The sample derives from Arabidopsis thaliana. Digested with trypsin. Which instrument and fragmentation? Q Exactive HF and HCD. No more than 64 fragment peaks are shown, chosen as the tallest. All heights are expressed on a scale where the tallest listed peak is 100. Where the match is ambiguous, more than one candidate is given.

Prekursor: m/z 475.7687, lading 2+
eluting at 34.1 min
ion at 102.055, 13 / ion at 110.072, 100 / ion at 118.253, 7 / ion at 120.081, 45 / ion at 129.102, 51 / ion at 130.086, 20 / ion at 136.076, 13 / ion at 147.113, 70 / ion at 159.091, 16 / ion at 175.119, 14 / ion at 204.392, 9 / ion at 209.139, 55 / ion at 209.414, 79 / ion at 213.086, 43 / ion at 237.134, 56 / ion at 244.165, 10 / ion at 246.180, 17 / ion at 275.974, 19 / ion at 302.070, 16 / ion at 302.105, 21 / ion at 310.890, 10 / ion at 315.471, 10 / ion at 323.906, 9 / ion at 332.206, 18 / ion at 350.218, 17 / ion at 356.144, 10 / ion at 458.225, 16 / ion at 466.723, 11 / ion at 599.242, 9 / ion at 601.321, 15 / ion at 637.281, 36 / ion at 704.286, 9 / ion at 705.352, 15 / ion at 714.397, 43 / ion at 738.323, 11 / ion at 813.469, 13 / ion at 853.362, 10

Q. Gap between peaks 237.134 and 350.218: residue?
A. A residue mass of 113.084, that of leucine or isoleucine (L/I), matches the observed gap of 113.084.

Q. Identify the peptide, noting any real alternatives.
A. HVLPEEVK 0.99

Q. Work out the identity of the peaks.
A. 147.11 (y1); 246.18 (y2); 601.32 (y5); 714.40 (y6); 813.47 (y7); 237.13 (b2); 350.22 (b3); 705.35 (b6); 129.10 (y1-H2O); 130.09 (y1-NH3); 332.21 (b3-H2O); 209.14 (a2); 356.14 (internal PEE); 102.06 (imm. E); 110.07 (imm. H)

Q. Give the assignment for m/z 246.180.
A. m/z 246.180: y2, the last 2 residues (VK), charge 1+.

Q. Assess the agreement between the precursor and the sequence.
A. Calc. m/z 475.7689, error -0.5 ppm.